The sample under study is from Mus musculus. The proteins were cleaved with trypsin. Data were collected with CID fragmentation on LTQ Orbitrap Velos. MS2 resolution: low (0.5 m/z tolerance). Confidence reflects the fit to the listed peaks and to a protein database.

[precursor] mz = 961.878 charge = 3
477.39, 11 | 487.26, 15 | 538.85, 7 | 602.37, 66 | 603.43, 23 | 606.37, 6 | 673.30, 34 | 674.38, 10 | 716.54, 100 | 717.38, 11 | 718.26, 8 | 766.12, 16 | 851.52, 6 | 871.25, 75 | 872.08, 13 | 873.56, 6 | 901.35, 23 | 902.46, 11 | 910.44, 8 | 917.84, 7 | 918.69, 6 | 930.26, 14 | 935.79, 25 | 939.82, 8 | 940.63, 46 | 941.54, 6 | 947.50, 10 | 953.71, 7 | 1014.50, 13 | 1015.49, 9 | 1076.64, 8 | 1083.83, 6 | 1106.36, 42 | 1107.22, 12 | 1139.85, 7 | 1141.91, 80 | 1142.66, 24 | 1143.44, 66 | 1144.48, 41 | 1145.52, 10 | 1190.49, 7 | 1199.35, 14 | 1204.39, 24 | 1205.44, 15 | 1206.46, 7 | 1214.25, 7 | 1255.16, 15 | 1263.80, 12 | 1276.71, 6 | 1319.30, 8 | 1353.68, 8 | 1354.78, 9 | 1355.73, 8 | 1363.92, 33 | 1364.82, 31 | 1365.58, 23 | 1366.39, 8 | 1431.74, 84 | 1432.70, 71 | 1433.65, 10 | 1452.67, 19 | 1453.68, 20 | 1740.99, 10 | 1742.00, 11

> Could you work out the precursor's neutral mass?
It is 2882.612 Da, since (m/z − 1.00728) × 3 gives that value.

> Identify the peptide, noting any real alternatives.
[+229.1629]-QEDAPMIEPLVPEEK[+229.1629]LETK[+229.1629] (0.99)

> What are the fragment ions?
m/z 477.39: y2
m/z 487.26: b2
m/z 538.85: y5++
m/z 602.37: b3
m/z 603.43: b3 M+1
m/z 606.37: y3
m/z 673.30: b4
m/z 674.38: b4 M+1
m/z 716.54: y8++
m/z 766.12: y9++
m/z 871.25: y11++
m/z 901.35: b6
m/z 902.46: b6 M+1
m/z 935.79: y12++
m/z 1014.50: b7
m/z 1015.49: b7 M+1
m/z 1076.64: y5
m/z 1106.36: y15++
m/z 1139.85: b16++
m/z 1141.91: y16++
m/z 1143.44: b8
m/z 1144.48: b8 M+1
m/z 1199.35: y17++
m/z 1204.39: b17++
m/z 1263.80: y18++
m/z 1353.68: b10
m/z 1354.78: b10 M+1
m/z 1431.74: y8
m/z 1432.70: y8 M+1
m/z 1452.67: b11
m/z 1453.68: b11 M+1
m/z 1740.99: y11
m/z 1742.00: y11 M+1

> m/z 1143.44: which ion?
What appears at m/z 1143.44 is b8, namely the first 8 residues (QEDAPMIE), charge 1+.

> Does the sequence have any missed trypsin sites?
Cleavage was missed after K15, for a total of 1.

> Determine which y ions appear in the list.
y2, y3, y5, y8, y9, y11, y12, y15, y16, y17 and y18.

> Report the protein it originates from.
Isoform 7 of Band 4.1-like protein 3 (Epb41l3, Q9WV92-7), residues 579 to 597.